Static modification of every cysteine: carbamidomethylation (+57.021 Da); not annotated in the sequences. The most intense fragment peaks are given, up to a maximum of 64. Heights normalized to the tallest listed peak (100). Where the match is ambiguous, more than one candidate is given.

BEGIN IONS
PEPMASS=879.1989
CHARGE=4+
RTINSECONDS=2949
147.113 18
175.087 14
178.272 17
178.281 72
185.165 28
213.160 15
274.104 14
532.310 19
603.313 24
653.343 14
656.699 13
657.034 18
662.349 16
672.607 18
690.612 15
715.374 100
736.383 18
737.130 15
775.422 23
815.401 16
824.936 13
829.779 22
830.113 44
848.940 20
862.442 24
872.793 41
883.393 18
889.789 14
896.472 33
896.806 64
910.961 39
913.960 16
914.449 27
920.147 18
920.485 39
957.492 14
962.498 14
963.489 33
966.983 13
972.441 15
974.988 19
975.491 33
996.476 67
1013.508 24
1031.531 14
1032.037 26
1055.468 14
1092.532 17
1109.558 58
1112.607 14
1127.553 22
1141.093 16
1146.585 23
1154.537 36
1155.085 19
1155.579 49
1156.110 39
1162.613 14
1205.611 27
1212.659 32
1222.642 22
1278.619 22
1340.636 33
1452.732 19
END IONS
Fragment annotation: y1 147.113; y5 532.310; y11 2+ 603.313; b12-H2O 2+ 653.343; b12 2+ 662.349; y15 2+ 824.936; b8 883.393; y17 2+ 910.961; y18 2+ 974.988; y18 2+ isotope 975.491; b9 996.476; y19 2+ 1031.531; y19 2+ isotope 1032.037; b10-NH3 1092.532; b10 1109.558; y21 2+ 1146.585; b21 2+ 1155.085; b21 2+ isotope 1155.579; y11 1205.611; b11 1222.642; b13 1452.732
Possible peptides:
1. (ac)-ASNPERGEILLTELQGDSRSLPFSENVSAVQK | highly likely
Modifications: acetylation on the N-terminus | Chemical formula: C150H245N43O54 | Calculated mass: 3512.7747 Da | Precursor error: -2.3 ppm | Explained intensity: 33% | Cleavages seen: 12 of 31 | Organism: Homo sapiens | Order taken from the database: A1-E8, G16-D17, S18-L21, P22-V27, S28-Q31

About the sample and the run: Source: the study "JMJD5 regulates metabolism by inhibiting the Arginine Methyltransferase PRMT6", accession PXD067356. The study's record names Homo sapiens and Mus musculus. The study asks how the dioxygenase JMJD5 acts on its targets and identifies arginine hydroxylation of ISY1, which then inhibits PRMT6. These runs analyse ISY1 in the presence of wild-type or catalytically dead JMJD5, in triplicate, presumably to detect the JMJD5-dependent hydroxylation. Sample details: genotype: JMJD5 wild type. The proteins underwent trypsin digestion. The measurements used Orbitrap Fusion Lumos as the mass spectrometer and HCD for fragmentation.